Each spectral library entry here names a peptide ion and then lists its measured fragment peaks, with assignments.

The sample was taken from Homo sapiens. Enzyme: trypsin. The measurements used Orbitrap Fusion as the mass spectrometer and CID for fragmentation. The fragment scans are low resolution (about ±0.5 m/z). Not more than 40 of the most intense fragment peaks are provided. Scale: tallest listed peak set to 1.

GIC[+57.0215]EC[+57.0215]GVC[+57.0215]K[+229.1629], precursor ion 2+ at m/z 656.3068
290.12 <0.056>
331.15 <0.100> b3
376.30 <0.410> y1
377.39 <0.077> y1 iso1
460.18 <0.117> b4
535.60 <0.098>
536.35 <1.000> y2
537.33 <0.199> y2 iso1
548.26 <0.058>
562.52 <0.095>
571.52 <0.984> y7^2
602.38 <0.114>
606.23 <0.122>
620.33 <0.160> b5
621.19 <0.094>
623.48 <0.797>
624.52 <0.338>
625.21 <0.079>
635.27 <0.130> y3
638.42 <0.216>
639.31 <0.070>
641.67 <0.068>
647.09 <0.161> parent-H2O^2
647.84 <0.143>
677.08 <0.066>
692.41 <0.388> y4
693.40 <0.092> y4 iso1
748.36 <0.077> a7
758.28 <0.127> b7-H2O
776.33 <0.586> b7
777.35 <0.205> b7 iso1
798.28 <0.064>
798.94 <0.064>
852.43 <0.344> y5
853.48 <0.119> y5 iso1
936.36 <0.212> b8
937.41 <0.082> b8 iso1
981.51 <0.198> y6
982.45 <0.082> y6 iso1
1154.68 <0.071>
Estimated confidence: 99%